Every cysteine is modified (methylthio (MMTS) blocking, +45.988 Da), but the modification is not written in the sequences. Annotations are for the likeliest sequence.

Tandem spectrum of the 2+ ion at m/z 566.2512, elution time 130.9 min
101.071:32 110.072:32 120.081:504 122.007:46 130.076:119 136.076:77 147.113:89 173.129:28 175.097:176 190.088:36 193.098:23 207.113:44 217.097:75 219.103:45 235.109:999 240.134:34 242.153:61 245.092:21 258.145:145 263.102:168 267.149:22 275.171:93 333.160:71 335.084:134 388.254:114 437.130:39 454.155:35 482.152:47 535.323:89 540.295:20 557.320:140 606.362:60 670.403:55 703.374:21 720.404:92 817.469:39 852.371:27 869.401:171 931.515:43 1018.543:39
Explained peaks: {"147.113": "y1 +K", "275.171": "y2 +Q", "388.254": "y3 +L", "535.323": "y4 +F", "606.362": "y5 +A", "720.404": "y6 +N", "869.401": "y7 +C", "263.102": "b2 +DF", "258.145": "y2-NH3", "703.374": "y6-NH3", "852.371": "y7-NH3", "245.092": "b2-H2O", "235.109": "a2", "335.084": "internal CNA", "482.152": "internal FCNA", "101.071": "immonium Q", "120.081": "immonium F"}
Top hit: DFCNAFLQK
Confidence in the match: 99%
Other possibilities: none
Modifications: only the fixed ones
Formula: C50H74N12O14S2
Calculated monoisotopic mass: 1130.4889 Da
Error: -0.9 ppm
Bond coverage: 7 of 8
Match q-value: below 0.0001
Protein match: Endoplasmic reticulum protein 27 (LOC107048995, A0A8V0YG28)
Position in protein: 255-263
Protein's organism: Gallus gallus
Precursor neutral mass: 1130.488 Da
Order taken from the database: D1-F2

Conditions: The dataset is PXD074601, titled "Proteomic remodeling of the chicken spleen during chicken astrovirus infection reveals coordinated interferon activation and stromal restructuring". Derived from Gallus gallus. Digestion was done with trypsin. The instrument used was Q Exactive.